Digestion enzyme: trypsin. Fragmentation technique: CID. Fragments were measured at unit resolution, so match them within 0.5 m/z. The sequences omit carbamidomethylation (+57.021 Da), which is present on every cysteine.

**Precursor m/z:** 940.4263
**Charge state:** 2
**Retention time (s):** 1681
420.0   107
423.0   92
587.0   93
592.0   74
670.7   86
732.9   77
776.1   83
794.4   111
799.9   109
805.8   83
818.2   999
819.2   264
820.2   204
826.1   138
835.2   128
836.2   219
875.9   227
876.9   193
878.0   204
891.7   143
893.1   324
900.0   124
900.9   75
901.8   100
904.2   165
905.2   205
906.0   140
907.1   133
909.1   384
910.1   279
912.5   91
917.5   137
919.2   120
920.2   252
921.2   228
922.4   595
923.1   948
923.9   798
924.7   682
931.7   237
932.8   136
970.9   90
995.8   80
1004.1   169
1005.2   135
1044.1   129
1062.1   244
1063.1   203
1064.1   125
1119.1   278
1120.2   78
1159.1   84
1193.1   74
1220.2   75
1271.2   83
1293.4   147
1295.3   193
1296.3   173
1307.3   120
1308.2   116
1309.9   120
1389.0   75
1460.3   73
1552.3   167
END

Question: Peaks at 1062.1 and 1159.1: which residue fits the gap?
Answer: Observed 97.0, residue mass 97.1, matched to proline (P).

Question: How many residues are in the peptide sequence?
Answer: The peptide is 19 residues long.

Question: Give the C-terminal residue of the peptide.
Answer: It is lysine (K).

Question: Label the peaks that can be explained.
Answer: 818.2: y8; 1119.1: y11; 819.2: y8 isotope; 1062.1: b11; 875.9: b9; 1063.1: b11 isotope; 1004.1: y10; 1005.2: y10 isotope; 1044.1: b11-H2O; 1307.3: y13; 1308.2: y13 isotope; 420.0: y4; 1159.1: b12; 776.1: y15 2+; 1120.2: y11 isotope; 732.9: a8; 1220.2: y12; 592.0: y6; 1460.3: b15

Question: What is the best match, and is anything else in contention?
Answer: ASAVDESTDGEPETASVSK (secure)

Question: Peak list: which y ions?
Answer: y4, y6, y8, y10, y11, y12, y13 and y15.

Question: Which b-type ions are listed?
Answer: b9, b11, b12 and b15.

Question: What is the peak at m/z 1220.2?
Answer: m/z 1220.2 is y12: the last 12 residues (TDGEPETASVSK), charge 1+.